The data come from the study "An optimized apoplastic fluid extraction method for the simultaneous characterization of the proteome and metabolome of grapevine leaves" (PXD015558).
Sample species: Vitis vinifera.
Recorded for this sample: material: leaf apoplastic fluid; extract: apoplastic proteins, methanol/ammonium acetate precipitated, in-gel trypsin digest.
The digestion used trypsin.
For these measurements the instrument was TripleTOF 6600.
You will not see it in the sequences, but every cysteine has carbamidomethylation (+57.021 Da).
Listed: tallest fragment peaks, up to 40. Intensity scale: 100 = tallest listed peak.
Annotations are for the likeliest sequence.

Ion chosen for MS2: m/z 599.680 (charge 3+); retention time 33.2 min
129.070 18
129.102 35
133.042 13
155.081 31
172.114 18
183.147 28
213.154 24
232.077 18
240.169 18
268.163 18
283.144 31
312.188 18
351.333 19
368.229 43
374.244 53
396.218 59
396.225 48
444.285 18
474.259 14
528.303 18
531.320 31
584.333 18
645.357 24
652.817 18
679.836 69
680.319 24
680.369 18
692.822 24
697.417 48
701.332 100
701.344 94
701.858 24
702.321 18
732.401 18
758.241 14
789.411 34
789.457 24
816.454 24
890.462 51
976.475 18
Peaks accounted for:
| m/z | ion |
|---|---|
| 444.285 | y4 |
| 531.320 | y5 |
| 645.357 | y6 |
| 732.401 | y7 |
| 789.411 | y8 |
| 890.462 | y9 |
| 213.154 | b2 |
| 584.333 | b5 |
| 697.417 | b6 |
| 312.188 | internal PLT |
Best hit: IVDKQIPLTGSNSIVGR, very strong
Modified residues: none; Molecular formula: C78H137N23O25; Theoretical neutral mass: 1796.0156 Da; Share of listed intensity explained: 23%; Bond coverage: 9 of 16; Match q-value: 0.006